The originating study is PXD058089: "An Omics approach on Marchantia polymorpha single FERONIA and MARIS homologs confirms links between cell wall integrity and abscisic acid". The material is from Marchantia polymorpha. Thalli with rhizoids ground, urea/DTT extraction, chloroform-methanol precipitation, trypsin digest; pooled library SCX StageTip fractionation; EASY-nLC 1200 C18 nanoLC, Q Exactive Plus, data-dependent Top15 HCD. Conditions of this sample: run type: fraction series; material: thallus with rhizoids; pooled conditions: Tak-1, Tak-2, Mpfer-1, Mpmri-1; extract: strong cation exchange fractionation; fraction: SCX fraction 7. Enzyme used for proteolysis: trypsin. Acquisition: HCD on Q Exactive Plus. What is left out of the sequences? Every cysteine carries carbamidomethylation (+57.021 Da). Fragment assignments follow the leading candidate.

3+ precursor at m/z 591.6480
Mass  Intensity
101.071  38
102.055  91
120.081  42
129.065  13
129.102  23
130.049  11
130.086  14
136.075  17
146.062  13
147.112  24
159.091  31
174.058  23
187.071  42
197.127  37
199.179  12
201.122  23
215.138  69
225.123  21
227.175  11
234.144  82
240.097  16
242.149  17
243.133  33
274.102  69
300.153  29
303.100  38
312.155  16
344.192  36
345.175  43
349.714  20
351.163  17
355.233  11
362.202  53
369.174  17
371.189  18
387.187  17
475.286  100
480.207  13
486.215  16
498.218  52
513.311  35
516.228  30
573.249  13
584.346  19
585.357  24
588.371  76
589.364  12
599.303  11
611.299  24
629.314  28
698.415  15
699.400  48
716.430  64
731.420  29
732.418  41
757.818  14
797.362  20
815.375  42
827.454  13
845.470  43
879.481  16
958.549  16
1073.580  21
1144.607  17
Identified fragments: y4 = 475.286, a1 = 102.055, y2 = 234.144, y5 = 588.371, a2 = 215.138, internal SGE = 274.102, y6 = 716.430, y3 = 362.202, b5-H2O = 498.218, y6-NH3 = 699.400, y3-NH3 = 345.175, y7 = 845.470, internal GE = 187.071, b8 = 815.375, imm Q = 101.071, y3-H2O = 344.192, b2 = 243.133, b5 = 516.228, internal GEI = 300.153, b6 = 629.314, b6-H2O = 611.299, y1 = 147.112, internal LS = 201.122, y1-H2O = 129.102, y9 = 1073.580, b2-H2O = 225.123, b8-H2O = 797.362, y6-H2O(2+) = 349.714, internal LEQ = 371.189, internal QL = 242.149, b4-H2O = 369.174, y10 = 1144.607, b4 = 387.187, internal DLEQ = 486.215, b3-H2O = 312.155, y8 = 958.549, y6-H2O = 698.415, y1-NH3 = 130.086, y7-H2O = 827.454, internal LL-CO = 199.179, internal QLL = 355.233, internal LL = 227.175
Peptide candidates:
- ELSGEIADLEQLLQSK (confidence 0.99)
Formula: C76H129N19O29; Error: +1.0 ppm; Intensity explained: 75%; Backbone bonds with an ion: 13 of 15; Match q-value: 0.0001